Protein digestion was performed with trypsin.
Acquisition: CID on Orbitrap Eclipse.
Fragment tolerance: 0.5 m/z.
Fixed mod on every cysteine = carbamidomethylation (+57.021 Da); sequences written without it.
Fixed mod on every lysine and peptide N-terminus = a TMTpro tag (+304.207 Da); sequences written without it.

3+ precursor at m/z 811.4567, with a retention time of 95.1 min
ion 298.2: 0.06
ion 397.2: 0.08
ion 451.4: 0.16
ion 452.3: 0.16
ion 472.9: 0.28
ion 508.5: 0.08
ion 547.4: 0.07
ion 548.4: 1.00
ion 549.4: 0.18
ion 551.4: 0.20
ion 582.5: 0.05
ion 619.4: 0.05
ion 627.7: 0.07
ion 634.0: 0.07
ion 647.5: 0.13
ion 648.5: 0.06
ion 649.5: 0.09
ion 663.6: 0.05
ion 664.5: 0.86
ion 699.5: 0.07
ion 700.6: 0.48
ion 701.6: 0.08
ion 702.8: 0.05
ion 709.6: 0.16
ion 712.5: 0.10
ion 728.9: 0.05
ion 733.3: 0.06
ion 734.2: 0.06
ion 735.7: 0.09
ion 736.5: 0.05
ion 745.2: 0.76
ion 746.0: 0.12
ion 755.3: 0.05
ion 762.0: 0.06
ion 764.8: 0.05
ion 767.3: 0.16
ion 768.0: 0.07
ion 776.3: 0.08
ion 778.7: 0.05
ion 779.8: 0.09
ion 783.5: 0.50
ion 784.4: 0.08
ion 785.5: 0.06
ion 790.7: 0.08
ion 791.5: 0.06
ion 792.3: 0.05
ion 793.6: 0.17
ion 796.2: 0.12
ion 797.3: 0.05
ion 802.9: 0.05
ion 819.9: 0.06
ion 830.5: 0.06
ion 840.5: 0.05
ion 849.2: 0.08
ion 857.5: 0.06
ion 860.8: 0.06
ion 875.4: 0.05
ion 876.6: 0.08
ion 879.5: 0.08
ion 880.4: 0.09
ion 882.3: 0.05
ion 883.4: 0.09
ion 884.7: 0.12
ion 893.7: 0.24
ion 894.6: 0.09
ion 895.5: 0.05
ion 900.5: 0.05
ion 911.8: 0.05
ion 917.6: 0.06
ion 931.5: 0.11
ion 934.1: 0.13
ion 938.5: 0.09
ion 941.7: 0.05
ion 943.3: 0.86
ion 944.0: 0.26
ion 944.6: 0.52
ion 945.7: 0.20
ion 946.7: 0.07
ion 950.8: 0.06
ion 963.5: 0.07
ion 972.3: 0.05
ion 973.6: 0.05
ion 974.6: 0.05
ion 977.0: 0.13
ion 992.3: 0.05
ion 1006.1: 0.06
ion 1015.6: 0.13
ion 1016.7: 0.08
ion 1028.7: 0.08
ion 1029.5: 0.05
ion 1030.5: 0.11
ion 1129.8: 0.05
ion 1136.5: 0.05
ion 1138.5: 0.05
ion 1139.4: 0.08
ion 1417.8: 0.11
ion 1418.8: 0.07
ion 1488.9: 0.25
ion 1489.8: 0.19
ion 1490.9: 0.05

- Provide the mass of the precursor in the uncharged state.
  Using (m/z − 1.00728) × 3, the mass is 2431.348 Da.

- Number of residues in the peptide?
  It has 17 residues.

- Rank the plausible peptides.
  FMPVLGFGTYAPAEVPK [firm, 99%]

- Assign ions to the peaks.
  451.4 [y1], 548.4 [y2], 647.5 [y3], 944.6 [y6], 472.9 [y6++], 1015.6 [y7], 508.5 [y7++], 452.3 [b1], 1417.8 [b10], 709.6 [b10++], 1488.9 [b11], 745.2 [b11++], 793.6 [b12++], 893.7 [b14++], 943.3 [b15++], 830.5 [y5-NH3], 931.5 [b6-H2O], 700.6 [b10-H2O++], 884.7 [b14-H2O++], 934.1 [b15-H2O++], 549.4 [y2 13C], 648.5 [y3 13C], 945.7 [y6 13C], 1016.7 [y7 13C], 1418.8 [b10 13C], 1489.8 [b11 13C]

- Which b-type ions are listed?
  b1, b10, b11, b12, b14 and b15.

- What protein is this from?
  Aldo-keto reductase family 1 member C1 (AKR1C1, Q04828), residues 15 to 31; it is shared, with other genes numbering 1.